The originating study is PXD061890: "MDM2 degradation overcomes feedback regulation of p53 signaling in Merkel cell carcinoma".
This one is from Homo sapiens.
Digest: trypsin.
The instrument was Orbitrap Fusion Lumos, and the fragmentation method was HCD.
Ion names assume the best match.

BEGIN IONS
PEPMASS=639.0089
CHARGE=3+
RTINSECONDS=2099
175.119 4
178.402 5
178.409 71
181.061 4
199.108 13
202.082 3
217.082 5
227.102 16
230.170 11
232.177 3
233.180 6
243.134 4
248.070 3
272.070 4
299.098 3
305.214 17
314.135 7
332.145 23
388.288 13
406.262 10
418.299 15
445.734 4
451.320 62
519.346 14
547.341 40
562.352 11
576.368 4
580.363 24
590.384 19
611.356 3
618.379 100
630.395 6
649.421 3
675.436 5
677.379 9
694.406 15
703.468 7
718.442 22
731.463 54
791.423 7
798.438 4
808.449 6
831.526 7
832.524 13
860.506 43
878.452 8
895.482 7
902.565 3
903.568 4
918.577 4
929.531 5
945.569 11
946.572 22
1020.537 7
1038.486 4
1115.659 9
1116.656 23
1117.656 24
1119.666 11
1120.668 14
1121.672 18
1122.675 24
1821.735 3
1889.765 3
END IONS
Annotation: int(SN) = 202.08; int(LE) = 243.13; int(C(+57.02)S) = 248.07; cleaved tag = 305.21; b1 = 418.30; y1 = 451.32; a2 = 519.35; b2 = 547.34; y2-H2O = 562.35; y2 = 580.36; a3 = 590.38; b3 = 618.38; y3-NH3 = 677.38; y3 = 694.41; a4 = 703.47; b4 = 731.46; y4-NH3 = 791.42; y4 = 808.45; b5 = 860.51; y5-NH3 = 878.45; y5 = 895.48; b6 = 1020.54; y6-NH3 = 1038.49
First choice: (+304.21)-LEALEC(+57.02)SNNEK(+304.21)
Match probability: 99%
Alternatives: nothing close
Formula: C68[13C]14H137N17[15N]4O28S
Mass error: +1.8 ppm
Cleavages seen: 10 of 10
Measured neutral mass: 1914.005 Da
Stretches of unproven order: none